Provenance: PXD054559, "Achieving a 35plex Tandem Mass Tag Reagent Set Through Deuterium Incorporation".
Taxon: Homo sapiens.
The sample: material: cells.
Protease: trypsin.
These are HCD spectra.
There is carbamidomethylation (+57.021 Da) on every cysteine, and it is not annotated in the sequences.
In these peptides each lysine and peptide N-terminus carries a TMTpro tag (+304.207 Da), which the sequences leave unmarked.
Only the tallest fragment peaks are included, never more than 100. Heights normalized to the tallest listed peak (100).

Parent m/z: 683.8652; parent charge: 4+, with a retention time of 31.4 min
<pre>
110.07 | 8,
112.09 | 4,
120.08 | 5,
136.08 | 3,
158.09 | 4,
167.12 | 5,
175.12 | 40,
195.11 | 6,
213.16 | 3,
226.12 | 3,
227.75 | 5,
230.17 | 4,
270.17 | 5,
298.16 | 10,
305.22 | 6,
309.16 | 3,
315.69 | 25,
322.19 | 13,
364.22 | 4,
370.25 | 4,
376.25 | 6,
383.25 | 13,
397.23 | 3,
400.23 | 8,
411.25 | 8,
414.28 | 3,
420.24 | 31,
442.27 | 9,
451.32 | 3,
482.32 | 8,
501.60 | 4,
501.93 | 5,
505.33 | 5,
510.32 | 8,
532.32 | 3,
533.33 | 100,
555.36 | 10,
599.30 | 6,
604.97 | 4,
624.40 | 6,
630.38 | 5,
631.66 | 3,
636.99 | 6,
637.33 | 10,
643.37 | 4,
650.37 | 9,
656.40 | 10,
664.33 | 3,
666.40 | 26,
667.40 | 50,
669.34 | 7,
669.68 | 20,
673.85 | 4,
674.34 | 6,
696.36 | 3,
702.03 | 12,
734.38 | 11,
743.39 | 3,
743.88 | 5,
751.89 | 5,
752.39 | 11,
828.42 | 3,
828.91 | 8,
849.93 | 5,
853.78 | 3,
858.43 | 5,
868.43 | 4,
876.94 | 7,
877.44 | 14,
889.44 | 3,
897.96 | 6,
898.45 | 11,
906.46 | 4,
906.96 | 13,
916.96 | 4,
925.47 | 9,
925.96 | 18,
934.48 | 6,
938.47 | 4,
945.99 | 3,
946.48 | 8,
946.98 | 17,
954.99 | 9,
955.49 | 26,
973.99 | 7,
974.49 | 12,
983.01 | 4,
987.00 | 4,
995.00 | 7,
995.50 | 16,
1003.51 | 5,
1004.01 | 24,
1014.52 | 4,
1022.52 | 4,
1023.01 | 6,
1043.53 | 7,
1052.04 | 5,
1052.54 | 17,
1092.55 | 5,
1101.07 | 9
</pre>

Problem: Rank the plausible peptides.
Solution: DLPPPPPPDRPYSVGAESRPQR
Estimated probability: 99%

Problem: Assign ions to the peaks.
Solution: Imm-R-NH3 112.09, Imm-Y 136.08, y1-NH3+ 158.09, y1+ 175.12, whole tag 305.22, y5++ 322.19, y3+ 400.23, b1+ 420.24, y13+++ 501.60, y13+++ 13C 501.93, a2+ 505.33, b2+ 533.33, b3+ 630.38, y17+++ 636.99, y17+++ 13C 637.33, y5+ 643.37, y18+++ 669.34, y12++ 673.85, y13-NH3++ 743.39, y13-NH3++ 13C 743.88, y13++ 751.89, y16-NH3++ 897.96, y16++ 906.46, y17-H2O++ 945.99, y17-NH3++ 946.48, y17-NH3++ 13C 946.98, y17++ 954.99, y18-NH3++ 995.00, y18++ 1003.51, y19-NH3++ 1043.53, y19++ 1052.04

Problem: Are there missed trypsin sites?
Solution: None present.

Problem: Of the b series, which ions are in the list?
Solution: b1, b2 and b3.

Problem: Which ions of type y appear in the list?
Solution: y1, y3, y5, y12, y13, y16, y17, y18 and y19.